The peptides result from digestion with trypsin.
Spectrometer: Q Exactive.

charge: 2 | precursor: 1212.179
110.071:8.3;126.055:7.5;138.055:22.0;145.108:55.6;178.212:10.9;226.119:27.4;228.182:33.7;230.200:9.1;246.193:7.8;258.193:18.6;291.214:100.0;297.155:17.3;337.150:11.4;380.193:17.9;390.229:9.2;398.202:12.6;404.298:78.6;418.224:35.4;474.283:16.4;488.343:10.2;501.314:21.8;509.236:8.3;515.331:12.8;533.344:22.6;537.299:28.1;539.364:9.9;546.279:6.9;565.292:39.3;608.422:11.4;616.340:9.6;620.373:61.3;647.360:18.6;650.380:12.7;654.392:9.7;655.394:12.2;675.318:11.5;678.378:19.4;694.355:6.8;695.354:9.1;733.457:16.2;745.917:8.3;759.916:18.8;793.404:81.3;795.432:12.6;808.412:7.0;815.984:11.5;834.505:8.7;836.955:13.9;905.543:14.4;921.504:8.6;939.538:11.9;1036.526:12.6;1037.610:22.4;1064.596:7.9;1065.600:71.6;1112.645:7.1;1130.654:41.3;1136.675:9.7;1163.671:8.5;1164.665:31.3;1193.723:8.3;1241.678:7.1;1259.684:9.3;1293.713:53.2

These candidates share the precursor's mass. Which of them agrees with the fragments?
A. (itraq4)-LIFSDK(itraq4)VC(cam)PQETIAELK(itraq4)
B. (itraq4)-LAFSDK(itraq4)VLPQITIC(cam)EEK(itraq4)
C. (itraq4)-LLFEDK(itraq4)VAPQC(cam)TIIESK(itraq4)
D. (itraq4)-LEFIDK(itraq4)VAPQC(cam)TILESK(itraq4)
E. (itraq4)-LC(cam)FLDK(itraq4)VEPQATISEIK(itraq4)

E fits best.

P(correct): 0.99
Explained peaks: 291.214 [y1] | 404.298 [y2] | 533.344 [y3] | 620.373 [y4] | 733.457 [y5] | 834.505 [y6] | 905.543 [y7] | 1130.654 [y9] | 815.984 [y12++] | 258.193 [b1] | 418.224 [b2] | 565.292 [b3] | 678.378 [b4] | 793.404 [b5] | 1065.600 [b6] | 1164.665 [b7] | 1293.713 [b8] | 647.360 [b8++] | 759.916 [b10++] | 795.432 [b11++] | 515.331 [y3-H2O] | 1112.645 [y9-H2O] | 1241.678 [y10-H2O] | 836.955 [b12-H2O++] | 230.200 [a1] | 390.229 [a2] | 537.299 [a3] | 650.380 [a4] | 1037.610 [a6] | 1136.675 [a7] | 226.119 [int PQ] | 297.155 [int PQA] | 398.202 [int PQAT] | 501.314 [int LDK(itraq4)] | 616.340 [int DK(itraq4)VE] | 145.108 [intact tag]